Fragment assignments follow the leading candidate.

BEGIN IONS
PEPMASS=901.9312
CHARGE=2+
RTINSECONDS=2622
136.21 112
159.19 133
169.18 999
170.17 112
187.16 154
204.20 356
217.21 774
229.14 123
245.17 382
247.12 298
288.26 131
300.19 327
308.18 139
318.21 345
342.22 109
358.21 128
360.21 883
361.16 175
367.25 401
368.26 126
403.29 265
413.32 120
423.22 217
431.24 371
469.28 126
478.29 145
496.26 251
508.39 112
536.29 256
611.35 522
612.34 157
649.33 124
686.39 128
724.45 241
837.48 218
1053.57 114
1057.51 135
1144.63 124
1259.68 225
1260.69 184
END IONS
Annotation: 204.20: y2 +GK, 367.25: y3 +Y, 496.26: y4 +E, 611.35: y5 +D, 724.45: y6 +I, 837.48: y7 +L, 1057.51: y9 +GY, 1144.63: y10 +S, 1259.68: y11 +D, 245.17: b2 +LM, 360.21: b3 +D, 431.24: b4 +A, 187.16: y2-NH3, 478.29: y4-H2O, 342.22: b3-H2O, 413.32: b4-H2O, 217.21: a2, 403.29: a4, 136.21: imm. Y, 361.16: b3 13C, 368.26: y3 13C, 612.34: y5 13C, 1260.69: y11 13C
Proposed sequence: LMDAIDSGYLIDEYGK
ID confidence: firm
Mods: none; Calculated mass: 1801.8444 Da; Error: +1.9 ppm; Explained intensity: 63%; Cleavages seen: 12 of 15

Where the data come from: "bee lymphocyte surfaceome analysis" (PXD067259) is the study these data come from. The sample was sourced from Apis mellifera. Experimental condition: material: hemocytes; extract: cell-surface tryptic shaving peptides. Protein cleavage by trypsin. Spectra were acquired by HCD fragmentation; the instrument was Orbitrap Exploris 240. The fragment scans are low resolution (about ±0.5 m/z).